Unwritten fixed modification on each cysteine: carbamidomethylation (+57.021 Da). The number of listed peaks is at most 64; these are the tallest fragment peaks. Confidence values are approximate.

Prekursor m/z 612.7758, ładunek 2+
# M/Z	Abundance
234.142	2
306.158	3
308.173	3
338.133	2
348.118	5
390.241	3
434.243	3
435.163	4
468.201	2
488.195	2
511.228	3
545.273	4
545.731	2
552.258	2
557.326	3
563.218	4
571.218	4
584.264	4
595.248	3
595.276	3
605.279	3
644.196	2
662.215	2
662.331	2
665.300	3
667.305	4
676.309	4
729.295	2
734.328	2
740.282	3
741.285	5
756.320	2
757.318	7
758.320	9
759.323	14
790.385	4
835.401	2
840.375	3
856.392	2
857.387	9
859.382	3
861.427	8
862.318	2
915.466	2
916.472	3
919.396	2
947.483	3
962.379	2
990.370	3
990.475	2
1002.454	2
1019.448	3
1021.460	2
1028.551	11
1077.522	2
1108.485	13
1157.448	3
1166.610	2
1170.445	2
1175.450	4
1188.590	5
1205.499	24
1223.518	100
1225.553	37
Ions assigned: 306.16 y2, 662.33 y5, 790.39 y6, 861.43 y7, 990.48 y8, 435.16 b4, 563.22 b5, 676.31 b6, 919.40 b8
ID: N(-nh3)HEAQIQDMR (confidence 40%)
Precursor neutral mass: 1223.537 Da

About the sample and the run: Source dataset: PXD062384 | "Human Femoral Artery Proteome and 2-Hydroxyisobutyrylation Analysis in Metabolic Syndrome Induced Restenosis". Sample origin: Homo sapiens. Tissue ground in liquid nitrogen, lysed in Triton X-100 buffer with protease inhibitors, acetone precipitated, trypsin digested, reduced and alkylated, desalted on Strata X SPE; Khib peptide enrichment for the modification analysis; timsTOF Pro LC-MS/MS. The proteins underwent trypsin digestion. Instrument: timsTOF Pro. The peak lists were processed by MaxQuant, which moves fragments of known charge to their 1+ m/z.